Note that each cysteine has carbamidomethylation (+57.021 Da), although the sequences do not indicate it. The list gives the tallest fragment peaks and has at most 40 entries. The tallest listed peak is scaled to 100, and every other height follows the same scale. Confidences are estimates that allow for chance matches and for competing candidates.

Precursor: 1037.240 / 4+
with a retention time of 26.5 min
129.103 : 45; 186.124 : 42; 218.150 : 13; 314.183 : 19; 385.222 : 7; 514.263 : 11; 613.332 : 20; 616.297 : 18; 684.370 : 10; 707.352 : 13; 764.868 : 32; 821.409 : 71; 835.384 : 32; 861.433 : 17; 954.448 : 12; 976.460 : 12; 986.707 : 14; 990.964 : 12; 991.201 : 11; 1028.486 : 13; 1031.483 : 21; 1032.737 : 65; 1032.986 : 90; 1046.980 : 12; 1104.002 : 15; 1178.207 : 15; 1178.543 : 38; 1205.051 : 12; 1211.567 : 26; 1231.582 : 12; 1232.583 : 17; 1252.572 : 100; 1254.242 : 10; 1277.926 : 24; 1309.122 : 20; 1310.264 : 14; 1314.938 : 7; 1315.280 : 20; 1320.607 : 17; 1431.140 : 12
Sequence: GKQAEVANQETKEDLPAENGETKTEESPASDEAGEKEAK picked at isotope +1 (confidence 90%)
Mods: none
Cleavages seen: 16 of 38
Protein match: Non-histone chromosomal protein HMG-14 (HMGN1, P05114)
Protein positions: 60-98
Protein's organism: Homo sapiens
Precursor neutral mass: 4144.931 Da (M+1 peak)
Peak annotations: 1252.572 y24²⁺, 1032.986 precursor-NH3⁴⁺ 13C, 821.409 b15²⁺, 1032.737 precursor-NH3⁴⁺, 129.103 y1-H2O, 186.124 b2, 1178.543 y33³⁺ 13C, 764.868 b14²⁺, 835.384 y24³⁺, 1277.926 y36³⁺, 613.332 b6, 1309.122 y25²⁺, 314.183 b3, 616.297 y12²⁺, 1320.607 y37³⁺, 1232.583 y12 13C, 861.433 y8, 1178.207 y33³⁺, 1104.002 y21²⁺, 218.150 y2, 707.352 b13²⁺, 1231.582 y12, 976.460 y9, 1431.140 y27²⁺, 1046.980 y20²⁺, 514.263 b5, 684.370 b7, 1254.242 y35³⁺, 385.222 b4

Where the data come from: In terms of species, the sample is from Homo sapiens. Recorded for this sample: strain: K562; material: nuclear fraction; extract: total protein; method: nanoLC-MS/MS Q Exactive Plus, data-dependent. Digestion: trypsin. Peptide fragmentation: HCD.